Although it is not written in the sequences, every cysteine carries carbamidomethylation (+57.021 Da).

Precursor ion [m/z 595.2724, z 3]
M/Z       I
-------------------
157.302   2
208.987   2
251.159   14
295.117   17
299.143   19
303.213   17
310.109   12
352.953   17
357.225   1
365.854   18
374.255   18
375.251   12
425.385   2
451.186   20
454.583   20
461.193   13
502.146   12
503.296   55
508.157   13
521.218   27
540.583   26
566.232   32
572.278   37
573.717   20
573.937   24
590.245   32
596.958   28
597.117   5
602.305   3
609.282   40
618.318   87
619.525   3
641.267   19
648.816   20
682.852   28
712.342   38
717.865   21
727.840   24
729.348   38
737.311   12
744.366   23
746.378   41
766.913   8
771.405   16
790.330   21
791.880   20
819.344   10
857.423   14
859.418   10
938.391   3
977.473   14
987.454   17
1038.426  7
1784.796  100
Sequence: FM[Oxidation]GHTFAETQDEAKR (high, 99%)
Modifications: oxidation on M2; Monoisotopic mass: 1782.7995 Da; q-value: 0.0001; From protein: Chaperone protein DnaK (dnaK, A5FGL1); Location: 72-86; Precursor neutral mass: 1782.795 Da; Residues the ladder does not order: F1-T5, A7-T9, K14-R15
Peak labels: y2 at 303.21; y3-NH3 at 357.23; y3 at 374.26; y4 at 503.30; b5 at 590.25; y5 at 618.32; b11^2 at 641.27; y6-NH3 at 729.35; b6 at 737.31; y6 at 746.38; b7-H2O at 790.33; b9 at 1038.43

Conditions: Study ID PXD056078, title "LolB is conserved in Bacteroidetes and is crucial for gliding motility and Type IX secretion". Species of origin: Flavobacterium johnsoniae. Proteins were cut into peptides with trypsin. Instrument | timsTOF Pro.